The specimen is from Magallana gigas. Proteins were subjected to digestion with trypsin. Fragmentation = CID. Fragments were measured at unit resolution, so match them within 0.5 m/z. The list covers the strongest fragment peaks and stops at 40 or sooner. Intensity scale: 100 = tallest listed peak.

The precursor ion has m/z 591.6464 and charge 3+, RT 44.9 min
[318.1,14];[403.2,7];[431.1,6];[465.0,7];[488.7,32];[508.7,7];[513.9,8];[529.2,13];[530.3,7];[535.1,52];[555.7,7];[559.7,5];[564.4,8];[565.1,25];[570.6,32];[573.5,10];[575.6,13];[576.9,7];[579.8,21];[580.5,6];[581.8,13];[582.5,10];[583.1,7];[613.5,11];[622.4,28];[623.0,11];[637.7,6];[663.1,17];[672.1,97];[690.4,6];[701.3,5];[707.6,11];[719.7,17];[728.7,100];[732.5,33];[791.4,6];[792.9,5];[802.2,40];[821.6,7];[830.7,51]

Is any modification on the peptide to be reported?
Yes. What should be reported: oxidation on M3.

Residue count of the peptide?
A total of 16 residues.

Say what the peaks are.
y13++ 728.7
y12++ 672.1
y14+++ 535.1
y15++ 830.7
y14++ 802.2
y11++ 622.4
y10++ 565.1
y12-H2O++ 663.1
b3 318.1
y11-H2O++ 613.5
a4 403.2
y8++ 465.0
b4 431.1
y6 690.4
y7 791.4
y14-H2O++ 792.9

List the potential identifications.
LGM(+15.99)IVDLSHTSVQTQK (very strong, 99%)

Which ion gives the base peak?
Peak m/z 728.7 -> y13++: the last 13 residues (IVDLSHTSVQTQK), charge 2+.

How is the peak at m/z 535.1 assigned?
The m/z 535.1 peak is y14+++, meaning the last 14 residues (MIVDLSHTSVQTQK), charge 3+.

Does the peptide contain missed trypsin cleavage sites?
Zero missed sites.